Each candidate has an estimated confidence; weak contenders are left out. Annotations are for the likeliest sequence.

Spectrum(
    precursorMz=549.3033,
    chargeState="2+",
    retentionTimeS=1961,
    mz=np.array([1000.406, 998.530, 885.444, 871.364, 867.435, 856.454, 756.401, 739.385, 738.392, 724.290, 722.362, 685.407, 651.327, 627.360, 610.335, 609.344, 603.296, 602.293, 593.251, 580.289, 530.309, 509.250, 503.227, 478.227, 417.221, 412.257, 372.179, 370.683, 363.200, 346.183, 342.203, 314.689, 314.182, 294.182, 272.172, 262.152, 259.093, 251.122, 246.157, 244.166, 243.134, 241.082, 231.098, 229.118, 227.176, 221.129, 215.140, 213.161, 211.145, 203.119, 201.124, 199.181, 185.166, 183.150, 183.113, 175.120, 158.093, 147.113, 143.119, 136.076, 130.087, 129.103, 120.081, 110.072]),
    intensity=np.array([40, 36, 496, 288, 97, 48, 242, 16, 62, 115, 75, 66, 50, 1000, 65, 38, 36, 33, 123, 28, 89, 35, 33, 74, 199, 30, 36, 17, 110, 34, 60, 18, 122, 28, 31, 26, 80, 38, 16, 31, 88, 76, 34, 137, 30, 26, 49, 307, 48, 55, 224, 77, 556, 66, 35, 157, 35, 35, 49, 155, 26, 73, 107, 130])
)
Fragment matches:
- 175.12: y1
- 246.16: y2
- 417.22: y4
- 530.31: y5
- 627.36: y6
- 314.18: y6++
- 756.40: y7
- 885.44: y8
- 998.53: y9
- 213.16: b2
- 342.20: b3
- 158.09: y1-NH3
- 610.34: y6-NH3
- 867.44: y8-H2O
- 185.17: a2
- 183.15: internal PL-CO
- 211.15: internal PL
- 215.14: internal LE-CO
- 231.10: internal EE-CO
- 241.08: internal EE-H2O
- 243.13: internal LE
- 259.09: internal EE
- 372.18: internal LEE
Peptide candidates:
1) VLEEPLGNAR	high
Elemental formula: C47H80N14O16; Calculated monoisotopic mass: 1096.5877 Da; Cleavages seen: 8 of 9; From protein: Serine/threonine-protein phosphatase 6 regulatory subunit 2 (PPP6R2, O75170); Residues: 334-343; Species: Homo sapiens; Observed mass: 1096.592 Da
Probably co-isolated: QGYTAVHYAAAYGNR [z=3] - y3 346.18, y4 509.25, y5 580.29, y6 651.33, y7 722.36

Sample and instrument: The biological material was derived from Homo sapiens. Peptides were fragmented with HCD.